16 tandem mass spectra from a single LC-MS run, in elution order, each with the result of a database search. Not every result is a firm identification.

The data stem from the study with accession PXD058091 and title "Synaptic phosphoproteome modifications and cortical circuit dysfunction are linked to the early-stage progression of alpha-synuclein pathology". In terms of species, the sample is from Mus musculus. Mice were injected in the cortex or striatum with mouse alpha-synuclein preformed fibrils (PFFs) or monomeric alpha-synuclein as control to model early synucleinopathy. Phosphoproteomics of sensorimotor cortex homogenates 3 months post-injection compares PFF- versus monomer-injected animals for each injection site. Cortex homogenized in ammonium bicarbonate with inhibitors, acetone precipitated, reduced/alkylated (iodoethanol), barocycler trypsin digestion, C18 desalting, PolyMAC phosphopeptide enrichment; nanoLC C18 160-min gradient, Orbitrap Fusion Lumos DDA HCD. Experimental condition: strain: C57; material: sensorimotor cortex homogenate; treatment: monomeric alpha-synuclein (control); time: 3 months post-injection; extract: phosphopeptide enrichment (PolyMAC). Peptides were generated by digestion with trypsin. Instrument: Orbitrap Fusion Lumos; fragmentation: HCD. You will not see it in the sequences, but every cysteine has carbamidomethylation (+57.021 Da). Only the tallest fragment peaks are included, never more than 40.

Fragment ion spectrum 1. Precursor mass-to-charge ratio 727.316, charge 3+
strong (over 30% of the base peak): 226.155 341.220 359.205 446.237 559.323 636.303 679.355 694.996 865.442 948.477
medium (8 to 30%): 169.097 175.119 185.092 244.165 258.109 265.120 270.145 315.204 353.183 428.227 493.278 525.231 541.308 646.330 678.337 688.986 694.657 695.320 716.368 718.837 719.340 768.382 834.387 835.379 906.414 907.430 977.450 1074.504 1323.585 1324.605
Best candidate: AGESANTKDSVDDNHLS[Phospho]PSR (confidence 0.70); or AGESANTKDS[Phospho]VDDNHLSPSR (confidence 0.15); or other (confidence 0.15)
Fragment matches (first sequence):
175.119 → y1
258.109 → b3
359.205 → y3
428.227 → y4-H3PO4
541.308 → y5-H3PO4
694.657 → parent-H3PO4 3+
694.996 → parent-H3PO4 3+ isotope
907.430 → y8-H3PO4
977.450 → y18-H3PO4 2+
1323.585 → y12-H3PO4

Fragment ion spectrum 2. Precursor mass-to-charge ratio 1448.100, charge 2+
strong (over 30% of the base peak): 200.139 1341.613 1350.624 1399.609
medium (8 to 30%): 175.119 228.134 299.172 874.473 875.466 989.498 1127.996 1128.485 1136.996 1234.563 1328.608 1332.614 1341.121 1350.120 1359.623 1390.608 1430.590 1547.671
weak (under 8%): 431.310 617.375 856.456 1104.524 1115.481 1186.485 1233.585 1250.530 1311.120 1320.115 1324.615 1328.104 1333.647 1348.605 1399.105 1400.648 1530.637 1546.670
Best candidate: NLAKPGVTSTS[Phospho]DS[Phospho]EDEDDQEGEKKR (confidence 0.20); or NLAKPGVTS[Phospho]TSDS[Phospho]EDEDDQEGEKKR (confidence 0.20); or NLAKPGVTST[Phospho]SDS[Phospho]EDEDDQEGEKKR (confidence 0.10); or NLAKPGVT[Phospho]STSDS[Phospho]EDEDDQEGEKKR (confidence 0.10); or other (confidence 0.40)
Fragment matches (first sequence):
175.119 → y1
200.139 → a2
228.134 → b2
299.172 → b3
431.310 → y3
617.375 → y5
856.456 → y7-H2O
874.473 → y7
989.498 → y8
1104.524 → y9
1233.585 → y10
1348.605 → y11
1399.105 → parent-H3PO4 2+
1546.670 → y13-H3PO4
1547.671 → y13-H3PO4 isotope

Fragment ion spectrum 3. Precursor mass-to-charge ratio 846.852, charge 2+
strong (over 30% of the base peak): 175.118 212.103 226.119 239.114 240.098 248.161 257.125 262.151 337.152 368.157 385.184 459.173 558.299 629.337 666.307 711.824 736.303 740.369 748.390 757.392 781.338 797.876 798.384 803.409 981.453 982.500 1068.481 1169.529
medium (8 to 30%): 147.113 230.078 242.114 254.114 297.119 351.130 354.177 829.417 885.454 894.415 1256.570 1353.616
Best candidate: TAS[Phospho]PSTSSIDSTTDSR (confidence 0.95)
Order not shown by the fragments: T1-S3, S11-D14
Fragment matches:
175.118 → y1
242.114 → b3-H3PO4
262.151 → y2
666.307 → y6
711.824 → y14-H3PO4 2+
781.338 → y7
797.876 → parent-H3PO4 2+
798.384 → parent-H3PO4 2+ isotope
894.415 → y8
981.453 → y9
1068.481 → y10
1169.529 → y11
1256.570 → y12
1353.616 → y13

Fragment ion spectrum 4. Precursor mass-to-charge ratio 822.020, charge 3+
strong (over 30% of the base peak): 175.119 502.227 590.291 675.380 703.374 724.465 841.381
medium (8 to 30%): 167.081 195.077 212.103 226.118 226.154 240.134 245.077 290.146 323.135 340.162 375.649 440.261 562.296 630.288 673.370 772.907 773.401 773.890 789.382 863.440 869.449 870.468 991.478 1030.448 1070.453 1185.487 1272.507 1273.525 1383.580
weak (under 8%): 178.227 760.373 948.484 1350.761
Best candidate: RGSTTSIPS[Phospho]PQSDGGDPNQPDDR (confidence 0.98)
Order not shown by the fragments: R1-S6, P8-Q11, G14-D16, P17-N18
Fragment matches:
175.119 → y1
212.103 → internal-PN
226.118 → internal-PQ
290.146 → y2
340.162 → internal-PNQ
502.227 → y4
562.296 → a6
590.291 → b6
630.288 → y5
675.380 → a7
703.374 → b7
841.381 → y7
869.449 → b9-H3PO4
1030.448 → b20 2+
1070.453 → y10
1185.487 → y11
1272.507 → y12

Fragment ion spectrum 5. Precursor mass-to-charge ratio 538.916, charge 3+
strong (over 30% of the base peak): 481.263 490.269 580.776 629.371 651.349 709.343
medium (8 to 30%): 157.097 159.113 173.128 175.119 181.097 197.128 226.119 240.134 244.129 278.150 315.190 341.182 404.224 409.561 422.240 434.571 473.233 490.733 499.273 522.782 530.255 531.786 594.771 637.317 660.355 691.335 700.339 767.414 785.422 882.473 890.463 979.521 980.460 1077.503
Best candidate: VGSLT[Phospho]PPSS[Phospho]PKTQR (confidence 0.85); or VGSLT[Phospho]PPS[Phospho]SPKTQR (confidence 0.15)
Order not shown by the fragments: V1-G2, L4-T5, P7-S9, P10-K11, T12-Q13
Fragment matches (first sequence):
157.097 → b2
175.119 → y1
226.119 → b3-H2O
244.129 → b3
315.190 → y5 2+
404.224 → y3
490.269 → y9-H3PO4 2+
490.733 → y8 2+
530.255 → y9-H2O 2+
580.776 → y10-H3PO4 2+
629.371 → y5
637.317 → y11-H3PO4 2+
709.343 → y13-H3PO4 2+
785.422 → y7-H3PO4
882.473 → y8-H3PO4
979.521 → y9-H3PO4
980.460 → y8
1077.503 → y9

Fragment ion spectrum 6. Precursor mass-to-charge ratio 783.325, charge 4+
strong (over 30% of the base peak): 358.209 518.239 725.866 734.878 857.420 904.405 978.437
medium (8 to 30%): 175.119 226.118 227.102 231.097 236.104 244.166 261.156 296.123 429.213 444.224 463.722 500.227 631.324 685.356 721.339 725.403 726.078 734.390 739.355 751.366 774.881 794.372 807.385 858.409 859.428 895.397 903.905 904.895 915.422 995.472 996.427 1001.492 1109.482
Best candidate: T[Phospho]PDGGHSSQEIKSETSSNPSS[Phospho]PEICPNK (confidence 0.25); or TPDGGHSSQEIKSETSS[Phospho]NPSS[Phospho]PEICPNK (confidence 0.10); or TPDGGHSSQEIKSETS[Phospho]SNPSS[Phospho]PEICPNK (confidence 0.05); or TPDGGHSSQEIKS[Phospho]ETSSNPSS[Phospho]PEICPNK (confidence 0.05); or other (confidence 0.55)
Fragment matches (first sequence):
261.156 → y2
296.123 → b3-H3PO4
358.209 → y3
429.213 → y7 2+
463.722 → y8-H3PO4 2+
500.227 → y4-H2O
518.239 → y4
631.324 → y5
857.420 → y7

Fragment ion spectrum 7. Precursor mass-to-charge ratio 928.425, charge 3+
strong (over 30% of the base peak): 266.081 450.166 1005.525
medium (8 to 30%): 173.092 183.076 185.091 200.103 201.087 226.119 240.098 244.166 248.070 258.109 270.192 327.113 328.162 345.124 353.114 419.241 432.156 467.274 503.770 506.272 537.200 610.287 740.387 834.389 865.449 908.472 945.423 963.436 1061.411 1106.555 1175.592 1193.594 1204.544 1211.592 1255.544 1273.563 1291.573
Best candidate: AQQVAEQQSQQEQGGT[Phospho]PPAPHSPFR (confidence 0.75); or AQQVAEQQS[Phospho]QQEQGGTPPAPHSPFR (confidence 0.15)
Fragment matches (first sequence):
183.076 → b2-NH3
200.103 → b2
328.162 → b3
419.241 → y3
506.272 → y4
610.287 → b6-NH3
740.387 → y6
908.472 → y8
1005.525 → y9

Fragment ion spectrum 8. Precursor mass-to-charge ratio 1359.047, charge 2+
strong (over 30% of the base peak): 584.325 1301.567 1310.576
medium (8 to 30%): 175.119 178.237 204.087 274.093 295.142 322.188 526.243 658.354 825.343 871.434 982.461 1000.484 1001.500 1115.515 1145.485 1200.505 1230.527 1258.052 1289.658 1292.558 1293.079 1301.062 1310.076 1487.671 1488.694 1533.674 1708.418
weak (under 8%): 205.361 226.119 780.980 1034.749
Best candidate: S[Phospho]PQGSSESTSSDKEDDEATDYVFR (confidence 0.35); or SPQGSSESTSS[Phospho]DKEDDEATDYVFR (confidence 0.10); or SPQGSSESTS[Phospho]SDKEDDEATDYVFR (confidence 0.10); or SPQGSS[Phospho]ESTSSDKEDDEATDYVFR (confidence 0.10); or other (confidence 0.35)
Fragment matches (first sequence):
175.119 → y1
295.142 → b3-H3PO4
322.188 → y2
584.325 → y4
871.434 → y7
982.461 → y8-H2O
1000.484 → y8
1115.515 → y9
1230.527 → y10
1310.076 → parent-H3PO4 2+
1310.576 → parent-H3PO4 2+ isotope
1487.671 → y12

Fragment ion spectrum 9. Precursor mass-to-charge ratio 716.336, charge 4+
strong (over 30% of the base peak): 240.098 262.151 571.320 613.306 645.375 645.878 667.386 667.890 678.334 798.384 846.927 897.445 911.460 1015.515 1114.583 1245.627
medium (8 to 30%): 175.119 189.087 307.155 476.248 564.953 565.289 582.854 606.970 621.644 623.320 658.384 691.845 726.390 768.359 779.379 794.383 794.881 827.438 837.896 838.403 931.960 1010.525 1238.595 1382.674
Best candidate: KKNVTESS[Phospho]SFSGGDNPHVLYSPEFR (confidence 0.25); or KKNVTES[Phospho]SSFSGGDNPHVLYSPEFR (confidence 0.25); or KKNVTESSS[Phospho]FSGGDNPHVLYSPEFR (confidence 0.20); or KKNVT[Phospho]ESSSFSGGDNPHVLYSPEFR (confidence 0.15)
Fragment matches (first sequence):
175.119 → y1
565.289 → y9-H2O 2+
691.845 → parent-H3PO4 4+
794.383 → y14 2+
794.881 → y14 2+ isotope
798.384 → y6
837.896 → y15 2+
838.403 → y15 2+ isotope
911.460 → y7
1010.525 → y8

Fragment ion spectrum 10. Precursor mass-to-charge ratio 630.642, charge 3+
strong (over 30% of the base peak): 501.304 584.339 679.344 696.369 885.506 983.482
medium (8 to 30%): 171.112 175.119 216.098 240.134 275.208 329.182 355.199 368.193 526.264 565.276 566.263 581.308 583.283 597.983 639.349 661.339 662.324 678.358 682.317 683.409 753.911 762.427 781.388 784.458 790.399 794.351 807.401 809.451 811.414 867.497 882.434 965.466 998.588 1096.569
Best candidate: GIS[Phospho]QTNLITTVT[Phospho]PEKK (confidence 0.75); or GISQT[Phospho]NLITTVT[Phospho]PEKK (confidence 0.25)
Fragment matches (first sequence):
171.112 → b2
216.098 → internal-TN
240.134 → b3-H3PO4
275.208 → y2
329.182 → internal-TNL
355.199 → internal-PEK
368.193 → b4-H3PO4
501.304 → y4
583.283 → b6-H3PO4
584.339 → y5-H3PO4
597.983 → parent-H3PO4 3+
682.317 → y5
683.409 → y6-H3PO4
696.369 → b7-H3PO4
781.388 → y6
784.458 → y7-H3PO4
794.351 → b7
809.451 → b8-H3PO4
811.414 → y14-H3PO4 2+
882.434 → y7
885.506 → y8-H3PO4
965.466 → y8-H2O
983.482 → y8
998.588 → y9-H3PO4
1096.569 → y9

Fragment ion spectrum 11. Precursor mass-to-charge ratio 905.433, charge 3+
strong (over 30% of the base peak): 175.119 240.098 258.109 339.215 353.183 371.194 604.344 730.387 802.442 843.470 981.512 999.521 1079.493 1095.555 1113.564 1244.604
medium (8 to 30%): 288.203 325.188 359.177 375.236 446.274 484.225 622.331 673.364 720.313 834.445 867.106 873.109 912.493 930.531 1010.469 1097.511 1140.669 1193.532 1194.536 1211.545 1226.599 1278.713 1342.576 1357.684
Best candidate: RIS[Phospho]PADT[Phospho]PVSESSSPLKSEVLAQR (confidence 0.45); or RIS[Phospho]PADTPVSESSS[Phospho]PLKSEVLAQR (confidence 0.20); or RIS[Phospho]PADTPVS[Phospho]ESSSPLKSEVLAQR (confidence 0.10); or RIS[Phospho]PADTPVSES[Phospho]SSPLKSEVLAQR (confidence 0.05); or other (confidence 0.20)
Fragment matches (first sequence):
175.119 → y1
339.215 → b3-H3PO4
622.331 → b6-H3PO4
720.313 → b6
802.442 → y7
930.531 → y8
1140.669 → y10

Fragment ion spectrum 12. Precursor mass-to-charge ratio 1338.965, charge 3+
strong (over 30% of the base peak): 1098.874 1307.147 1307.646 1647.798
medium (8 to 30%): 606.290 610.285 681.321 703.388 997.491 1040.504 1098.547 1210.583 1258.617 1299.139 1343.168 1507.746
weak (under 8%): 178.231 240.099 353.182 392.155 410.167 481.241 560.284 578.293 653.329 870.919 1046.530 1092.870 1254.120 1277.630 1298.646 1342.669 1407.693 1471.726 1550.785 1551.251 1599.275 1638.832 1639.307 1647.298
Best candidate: EQTS[Phospho]PVPPSAQEAPPPLESPRPPGPPATSGCDLAGTWR (confidence 0.50); or EQT[Phospho]SPVPPSAQEAPPPLESPRPPGPPATSGCDLAGTWR (confidence 0.05); or other (confidence 0.45)
Fragment matches (first sequence):
240.099 → b2-H2O
703.388 → y6
1040.504 → y20 2+
1258.617 → y24 2+
1298.646 → y25-NH3 2+
1299.139 → y25-NH3 2+ isotope
1307.147 → y25 2+
1307.646 → y25 2+ isotope
1342.669 → y26 2+
1647.298 → y32 2+

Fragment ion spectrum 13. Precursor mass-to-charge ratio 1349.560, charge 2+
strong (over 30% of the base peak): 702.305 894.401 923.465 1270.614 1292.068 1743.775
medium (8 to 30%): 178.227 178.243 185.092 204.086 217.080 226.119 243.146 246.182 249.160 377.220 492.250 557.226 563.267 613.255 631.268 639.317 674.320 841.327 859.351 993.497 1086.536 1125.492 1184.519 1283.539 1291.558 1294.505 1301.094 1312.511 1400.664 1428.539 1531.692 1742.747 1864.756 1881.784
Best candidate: DSENKGASS[Phospho]PDMEPSYGGGLFDMVK (confidence 0.55); or DSENKGAS[Phospho]SPDMEPSYGGGLFDMVK (confidence 0.30)
Fragment matches (first sequence):
185.092 → internal-PS
217.080 → internal-SE
243.146 → internal-NK
246.182 → y2
377.220 → y3
492.250 → y4
557.226 → b5-NH3
613.255 → b6-H2O
631.268 → b6
639.317 → y5
702.305 → b7
923.465 → y9
1086.536 → y10
1270.614 → y12
1283.539 → y24-NH3 2+
1292.068 → y24 2+
1742.747 → y16

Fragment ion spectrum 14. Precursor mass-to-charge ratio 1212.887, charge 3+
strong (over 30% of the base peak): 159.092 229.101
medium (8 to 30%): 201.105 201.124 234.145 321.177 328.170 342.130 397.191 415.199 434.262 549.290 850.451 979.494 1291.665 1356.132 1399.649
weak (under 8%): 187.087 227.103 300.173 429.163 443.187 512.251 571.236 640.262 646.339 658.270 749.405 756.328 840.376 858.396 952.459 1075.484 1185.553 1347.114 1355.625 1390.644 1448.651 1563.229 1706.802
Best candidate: DLWPMVSPEDTQSLSFSEES[Phospho]PSKETSLDISSK (confidence 0.35); or DLWPMVS[Phospho]PEDTQSLSFSEESPSKETSLDISSK (confidence 0.20); or DLWPMVSPEDTQS[Phospho]LSFSEESPSKETSLDISSK (confidence 0.10); or DLWPMVSPEDTQSLS[Phospho]FSEESPSKETSLDISSK (confidence 0.10); or other (confidence 0.25)
Fragment matches (first sequence):
159.092 → W immonium
201.105 → internal-PM-CO
201.124 → a2
227.103 → internal-PE
229.101 → internal-PM
234.145 → y2
300.173 → internal-LW
321.177 → y3
328.170 → internal-PMV
342.130 → internal-PED
397.191 → b3-H2O
415.199 → b3
429.163 → internal-SPED
434.262 → y4
512.251 → b4
549.290 → y5
571.236 → internal-PEDTQ
646.339 → y12 2+
658.270 → internal-PEDTQS
749.405 → y7
850.451 → y8
979.494 → y9
1291.665 → y12
1355.625 → y25-H3PO4 2+
1356.132 → y25-H3PO4 2+ isotope

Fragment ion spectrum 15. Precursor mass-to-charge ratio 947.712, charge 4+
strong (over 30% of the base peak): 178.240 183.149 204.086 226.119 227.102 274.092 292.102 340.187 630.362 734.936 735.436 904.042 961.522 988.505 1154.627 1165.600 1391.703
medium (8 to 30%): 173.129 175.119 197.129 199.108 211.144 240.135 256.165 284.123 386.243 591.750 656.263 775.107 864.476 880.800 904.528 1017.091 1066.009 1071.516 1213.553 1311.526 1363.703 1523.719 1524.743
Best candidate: S[Phospho]LQRASTDNEELLQFPLELCSDSLPPHPFPAAK (confidence 0.45); or SLQRAS[Phospho]TDNEELLQFPLELCSDSLPPHPFPAAK (confidence 0.30); or SLQRAST[Phospho]DNEELLQFPLELCSDSLPPHPFPAAK (confidence 0.15)
Fragment matches (first sequence):
240.135 → internal-PAA
340.187 → internal-PLE
386.243 → y4
591.750 → b10 2+
630.362 → y6
656.263 → b11 2+
864.476 → y8
961.522 → y9
988.505 → y18 2+
1213.553 → b11-H3PO4
1311.526 → b11
1363.703 → y13
1523.719 → y14
1524.743 → y27-NH3 2+

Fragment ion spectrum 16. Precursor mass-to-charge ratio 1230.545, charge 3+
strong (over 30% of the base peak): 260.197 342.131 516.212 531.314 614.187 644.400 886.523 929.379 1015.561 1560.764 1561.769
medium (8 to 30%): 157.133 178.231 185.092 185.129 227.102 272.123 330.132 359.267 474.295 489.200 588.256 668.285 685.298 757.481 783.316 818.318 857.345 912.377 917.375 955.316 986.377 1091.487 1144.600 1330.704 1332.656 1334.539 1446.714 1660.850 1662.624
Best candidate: ALENGEADEPSFS[Phospho]DPEDFVDDVSEEELLGDVLK (confidence 0.55); or ALENGEADEPS[Phospho]FSDPEDFVDDVSEEELLGDVLK (confidence 0.35)
Fragment matches (first sequence):
157.133 → a2
185.092 → internal-PS
185.129 → b2
227.102 → internal-EP
260.197 → y2
272.123 → internal-GDV
330.132 → internal-VDD
342.131 → internal-DEP
359.267 → y3
474.295 → y4
489.200 → internal-PEDF
531.314 → y5
614.187 → internal-PSFS[Phospho]D
644.400 → y6
668.285 → b7-NH3
757.481 → y7
783.316 → b8-NH3
886.523 → y8
929.379 → b9
1015.561 → y9
1144.600 → y10
1330.704 → y12
1560.764 → y14
1561.769 → y14 isotope